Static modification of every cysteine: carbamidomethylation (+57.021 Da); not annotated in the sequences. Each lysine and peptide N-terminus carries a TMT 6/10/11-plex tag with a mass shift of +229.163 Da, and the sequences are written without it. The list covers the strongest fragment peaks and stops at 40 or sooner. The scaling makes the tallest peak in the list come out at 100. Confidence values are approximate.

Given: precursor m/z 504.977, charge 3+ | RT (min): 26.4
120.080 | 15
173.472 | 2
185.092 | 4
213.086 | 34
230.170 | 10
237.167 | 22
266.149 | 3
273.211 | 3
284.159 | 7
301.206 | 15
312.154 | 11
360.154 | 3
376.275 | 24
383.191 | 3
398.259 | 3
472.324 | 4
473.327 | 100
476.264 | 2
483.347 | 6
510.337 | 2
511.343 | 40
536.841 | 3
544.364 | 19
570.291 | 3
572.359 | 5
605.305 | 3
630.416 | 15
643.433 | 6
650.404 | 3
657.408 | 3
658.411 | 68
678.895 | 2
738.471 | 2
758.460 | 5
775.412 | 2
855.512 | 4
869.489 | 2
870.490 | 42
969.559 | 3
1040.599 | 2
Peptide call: APLFPDVAPK
Assignment confidence: secure
Modified residues: only the fixed ones
Calculated mass: 1511.9117 Da
Matched intensity: 91%
Bond coverage: 9 of 9
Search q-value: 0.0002
Organism: Chaetomium thermophilum
Neutral mass: 1511.909 Da
Order not shown by the fragments: none
Peak labels:
* 120.080 = Imm-F
* 185.092 = int. PD-CO
* 213.086 = int. PD
* 230.170 = tag ion
* 237.167 = y2++
* 273.211 = a1+
* 301.206 = b1+
* 312.154 = int. PDV
* 360.154 = int. FPD
* 376.275 = y1+
* 383.191 = int. PDVA
* 398.259 = b2+
* 473.327 = y2+
* 483.347 = a3+
* 511.343 = b3+
* 544.364 = y3+
* 570.291 = int. PLFPD
* 630.416 = a4+
* 643.433 = y4+
* 658.411 = b4+
* 758.460 = y5+
* 855.512 = y6+
* 870.490 = b6+
* 969.559 = b7+
* 1040.599 = b8+

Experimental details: Sample origin: Thermochaetoides thermophila. Sample conditions: strain: CGMCC 3.17990; material: mycelium; medium: CCM medium; time: 3 days growth; temperature: 30, 50 and 55 °C mixed in one TMT set; fraction: 14. Protease used: trypsin. The mass spectrometer used was Q Exactive Plus, with HCD as the fragmentation method.